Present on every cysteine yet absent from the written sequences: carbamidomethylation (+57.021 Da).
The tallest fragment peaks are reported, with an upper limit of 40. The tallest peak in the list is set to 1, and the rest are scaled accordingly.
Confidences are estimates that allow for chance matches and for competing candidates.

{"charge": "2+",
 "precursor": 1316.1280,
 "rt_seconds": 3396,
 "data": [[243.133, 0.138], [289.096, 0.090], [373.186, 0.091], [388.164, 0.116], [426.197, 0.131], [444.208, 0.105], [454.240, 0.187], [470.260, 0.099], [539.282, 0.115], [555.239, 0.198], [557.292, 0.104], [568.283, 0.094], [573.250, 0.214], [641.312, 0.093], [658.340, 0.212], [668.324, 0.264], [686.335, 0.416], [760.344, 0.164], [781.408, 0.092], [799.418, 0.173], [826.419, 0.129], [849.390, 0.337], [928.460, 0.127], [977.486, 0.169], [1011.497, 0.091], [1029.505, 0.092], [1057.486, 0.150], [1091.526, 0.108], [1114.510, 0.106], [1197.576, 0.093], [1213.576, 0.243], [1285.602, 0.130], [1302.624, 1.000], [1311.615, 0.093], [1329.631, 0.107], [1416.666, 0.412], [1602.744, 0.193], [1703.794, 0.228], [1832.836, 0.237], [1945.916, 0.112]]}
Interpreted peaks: 1302.624 is y12 | 686.335 is b7 | 1416.666 is y13 | 849.390 is y8 | 668.324 is b7-H2O | 1832.836 is y16 | 1703.794 is y15 | 573.250 is b6 | 658.340 is a7 | 555.239 is b6-H2O | 1602.744 is y14 | 454.240 is internal-PNNK | 799.418 is b8 | 977.486 is y9 | 243.133 is b2 | 1285.602 is y12-NH3 | 928.460 is b9 | 388.164 is internal-CAGV | 1945.916 is y17 | 1091.526 is y10 | 1329.631 is b12 | 1311.615 is b12-H2O | 1197.576 is b11-H2O | 1029.505 is b10 | 781.408 is b8-H2O | 1011.497 is b10-H2O | 373.186 is internal-PFQ | 289.096 is internal-QC
Assignment: IESEGGLIETWNPNNKPFQCAGVA
Match confidence: fairly confident, 90%
Alternative assignments: nothing close
PTMs: only the fixed ones | Error: -0.8 ppm | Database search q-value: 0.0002 | Protein match: Glycinin G1 (GY1, P04776) | Position in protein: 45-68 | Neutral mass: 2630.241 Da

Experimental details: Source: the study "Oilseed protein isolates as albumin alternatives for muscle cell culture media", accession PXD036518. Sample details: organism: Glycine max; material: soybean protein isolate; extract: alkaline extraction, acid precipitation, soluble at pH 7.2, ultrafiltration 3 kDa. Digestion of the proteins employed trypsin. Fragment spectra were generated by HCD and measured on Orbitrap Exploris 480.